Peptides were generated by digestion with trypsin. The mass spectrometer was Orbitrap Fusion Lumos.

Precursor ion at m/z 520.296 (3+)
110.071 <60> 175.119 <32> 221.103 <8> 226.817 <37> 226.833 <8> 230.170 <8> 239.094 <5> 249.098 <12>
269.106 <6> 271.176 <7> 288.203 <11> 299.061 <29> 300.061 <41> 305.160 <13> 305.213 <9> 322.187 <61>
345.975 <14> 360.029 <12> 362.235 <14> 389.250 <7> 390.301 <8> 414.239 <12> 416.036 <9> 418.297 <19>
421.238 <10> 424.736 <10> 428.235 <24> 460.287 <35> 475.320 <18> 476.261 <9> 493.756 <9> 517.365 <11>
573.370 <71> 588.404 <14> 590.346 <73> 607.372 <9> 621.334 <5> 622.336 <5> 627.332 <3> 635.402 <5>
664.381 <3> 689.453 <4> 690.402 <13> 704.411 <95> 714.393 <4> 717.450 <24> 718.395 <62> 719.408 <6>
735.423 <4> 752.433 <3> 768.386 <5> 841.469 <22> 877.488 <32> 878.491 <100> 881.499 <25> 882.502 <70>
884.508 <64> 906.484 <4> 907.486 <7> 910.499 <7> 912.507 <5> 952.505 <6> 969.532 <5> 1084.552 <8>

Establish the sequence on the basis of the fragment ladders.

The precursor sits at m/z 520.296 with charge 3+, so the neutral mass is 1557.866 Da.

The y ladder begins at 19.018 (water plus a proton) and is read from the C-terminus:
y1 175.119: +156.101 = R
y2 288.203: +113.084 = L/I
y3 389.250: +101.047 = T
y4 460.287: +71.037 = A
y5 573.370: +113.083 = L/I
y6 704.411: +131.041 = M
y7 841.469: +137.058 = H
y8 969.532: +128.063 = Q
y9 1084.552: +115.020 = D
From the last y ion up to MH+: 474.32 = a gap, perhaps A + V, or G + L/I, after taking off the terminal +304.21

b series (read from the N-terminus; start 1.007, a proton):
b1 362.235: +361.228 = G with the terminal +304.21
b2 475.320: +113.085 = L/I
b3 590.346: +115.026 = D

Match = (tmtpro)-GIDQHMLATLR, mass (calc.) = 1557.862 Da. Note that the steps do not separate L from I.

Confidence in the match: very strong, 99%
Ions assigned:
110.071	imm. H
175.119	y(1)
269.106	HM internal
271.176	y(2)-NH3
288.203	y(2)
305.213	whole tag
362.235	b(1)
389.250	y(3)
421.238	y(7)²⁺
428.235	b(5)²⁺
460.287	y(4)
475.320	b(2)
476.261	y(8)-H2O²⁺
493.756	b(6)²⁺
573.370	y(5)
590.346	b(3)
627.332	b(9)-H2O²⁺
704.411	y(6)
841.469	y(7)
952.505	y(8)-NH3
969.532	y(8)
1084.552	y(9)